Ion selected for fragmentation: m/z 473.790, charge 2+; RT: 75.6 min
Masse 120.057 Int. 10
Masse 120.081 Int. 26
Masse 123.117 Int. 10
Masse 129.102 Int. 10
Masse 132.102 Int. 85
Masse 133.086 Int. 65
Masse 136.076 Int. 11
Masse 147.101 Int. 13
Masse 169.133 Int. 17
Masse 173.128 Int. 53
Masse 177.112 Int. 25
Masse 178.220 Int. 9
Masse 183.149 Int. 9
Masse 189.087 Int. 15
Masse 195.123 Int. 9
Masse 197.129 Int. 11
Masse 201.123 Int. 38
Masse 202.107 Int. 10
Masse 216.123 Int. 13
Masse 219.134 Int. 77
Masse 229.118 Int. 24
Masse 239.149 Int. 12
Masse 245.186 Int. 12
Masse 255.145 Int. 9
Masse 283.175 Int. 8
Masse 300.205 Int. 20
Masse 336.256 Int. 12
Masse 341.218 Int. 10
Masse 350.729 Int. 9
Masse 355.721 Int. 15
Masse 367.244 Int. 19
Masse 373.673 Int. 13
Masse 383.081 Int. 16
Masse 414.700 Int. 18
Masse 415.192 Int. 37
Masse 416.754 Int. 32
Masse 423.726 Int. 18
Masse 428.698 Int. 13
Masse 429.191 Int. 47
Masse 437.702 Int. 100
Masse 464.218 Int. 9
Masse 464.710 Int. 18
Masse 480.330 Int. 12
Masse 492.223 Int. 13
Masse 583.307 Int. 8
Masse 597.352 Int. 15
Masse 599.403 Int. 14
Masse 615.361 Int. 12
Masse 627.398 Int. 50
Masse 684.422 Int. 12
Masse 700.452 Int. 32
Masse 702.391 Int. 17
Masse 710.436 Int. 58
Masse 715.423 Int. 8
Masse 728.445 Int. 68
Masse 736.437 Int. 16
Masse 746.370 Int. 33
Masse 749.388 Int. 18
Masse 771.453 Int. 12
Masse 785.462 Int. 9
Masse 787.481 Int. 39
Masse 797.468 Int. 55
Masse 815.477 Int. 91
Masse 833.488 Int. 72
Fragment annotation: 132.102: y1 +I, 219.134: y2 +S, 736.437: y6, 833.488: y7 +P, 367.244: b3 +LPR, 480.330: b4 +I, 627.398: b5 +F, 728.445: b6 +T, 815.477: b7 +S, 201.123: y2-H2O, 710.436: b6-H2O, 355.721: b6-H2O++, 797.468: b7-H2O, 183.149: a2, 599.403: a5, 700.452: a6, 787.481: a7, 189.087: int. TS, 615.361: int. PRIFT, 702.391: int. PRIFTS, 120.081: imm F
Assignment: LPRIFTSI (prob. 99%)
Chemical formula: C45H75N11O11
Calculated monoisotopic mass: 945.5648 Da
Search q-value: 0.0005
Protein's organism: Homo sapiens
Measured neutral mass: 945.565 Da

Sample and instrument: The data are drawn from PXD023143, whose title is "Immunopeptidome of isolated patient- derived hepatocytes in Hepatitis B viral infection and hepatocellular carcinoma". Species of origin: Homo sapiens. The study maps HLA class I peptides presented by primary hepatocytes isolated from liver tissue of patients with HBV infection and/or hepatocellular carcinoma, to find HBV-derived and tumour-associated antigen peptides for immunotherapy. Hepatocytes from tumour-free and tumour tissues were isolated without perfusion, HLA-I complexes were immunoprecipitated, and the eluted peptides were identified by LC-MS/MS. The workflow contained no protease digestion step. Mass spectrometer Orbitrap Fusion Lumos, fragmentation HCD.